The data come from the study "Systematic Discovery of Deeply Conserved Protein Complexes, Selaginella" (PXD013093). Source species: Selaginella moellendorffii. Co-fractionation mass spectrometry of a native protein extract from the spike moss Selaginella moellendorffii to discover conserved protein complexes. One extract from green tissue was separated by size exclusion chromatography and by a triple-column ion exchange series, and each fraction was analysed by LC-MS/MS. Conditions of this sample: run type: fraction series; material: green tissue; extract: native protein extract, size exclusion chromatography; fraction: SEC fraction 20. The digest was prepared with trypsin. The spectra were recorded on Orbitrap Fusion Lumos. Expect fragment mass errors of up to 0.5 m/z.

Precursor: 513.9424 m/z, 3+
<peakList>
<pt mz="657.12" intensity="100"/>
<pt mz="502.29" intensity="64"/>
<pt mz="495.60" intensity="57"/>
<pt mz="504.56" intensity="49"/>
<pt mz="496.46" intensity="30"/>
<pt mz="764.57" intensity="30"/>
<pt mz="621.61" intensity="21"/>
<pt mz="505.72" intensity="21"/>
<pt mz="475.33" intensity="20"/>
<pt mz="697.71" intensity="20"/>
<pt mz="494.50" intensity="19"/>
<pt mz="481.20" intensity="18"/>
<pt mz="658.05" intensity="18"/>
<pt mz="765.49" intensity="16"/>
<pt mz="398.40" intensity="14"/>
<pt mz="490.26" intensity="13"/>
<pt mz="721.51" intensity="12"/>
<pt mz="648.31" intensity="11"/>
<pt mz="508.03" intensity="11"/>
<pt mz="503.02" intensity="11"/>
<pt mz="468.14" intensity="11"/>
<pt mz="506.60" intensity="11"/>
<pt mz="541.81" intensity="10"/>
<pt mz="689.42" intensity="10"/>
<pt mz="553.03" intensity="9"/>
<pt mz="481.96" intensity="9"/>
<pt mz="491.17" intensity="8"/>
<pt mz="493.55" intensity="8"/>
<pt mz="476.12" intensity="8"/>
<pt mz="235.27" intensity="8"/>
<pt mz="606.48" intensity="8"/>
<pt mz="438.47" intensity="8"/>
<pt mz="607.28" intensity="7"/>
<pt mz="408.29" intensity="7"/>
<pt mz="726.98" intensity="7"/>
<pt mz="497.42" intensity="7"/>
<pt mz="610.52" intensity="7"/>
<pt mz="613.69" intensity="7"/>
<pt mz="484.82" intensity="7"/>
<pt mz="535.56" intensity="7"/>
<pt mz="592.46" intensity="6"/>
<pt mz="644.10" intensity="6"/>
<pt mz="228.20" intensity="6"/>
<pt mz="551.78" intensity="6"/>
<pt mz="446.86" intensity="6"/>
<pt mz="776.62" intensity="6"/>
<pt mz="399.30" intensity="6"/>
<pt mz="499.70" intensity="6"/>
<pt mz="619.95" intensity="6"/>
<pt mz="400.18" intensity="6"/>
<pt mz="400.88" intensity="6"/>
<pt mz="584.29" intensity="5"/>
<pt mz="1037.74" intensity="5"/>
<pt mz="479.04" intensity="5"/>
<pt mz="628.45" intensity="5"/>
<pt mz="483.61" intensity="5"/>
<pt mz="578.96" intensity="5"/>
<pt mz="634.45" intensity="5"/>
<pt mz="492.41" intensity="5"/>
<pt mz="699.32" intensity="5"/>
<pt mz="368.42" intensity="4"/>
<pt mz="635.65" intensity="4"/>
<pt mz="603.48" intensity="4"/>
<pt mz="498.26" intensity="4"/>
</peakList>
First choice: VQAHVAGTSADKVEK 0.99
Formula: C65H110N20O23 | Monoisotopic mass: 1538.8053 Da | Mass error: +0.1 ppm | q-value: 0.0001 | Order taken from the database: V5-A6, G7-T8, A10-E14
Interpreted peaks: 228.20: b2, 468.14: y9++, 481.20: y14+++, 494.50: y10-H2O++, 508.03: p-H2O+++, 553.03: y11++, 606.48: b6, 621.61: y12++, 657.12: y13++, 689.42: y6, 697.71: b14++, 764.57: b8, 765.49: b8 iso1, 776.62: y7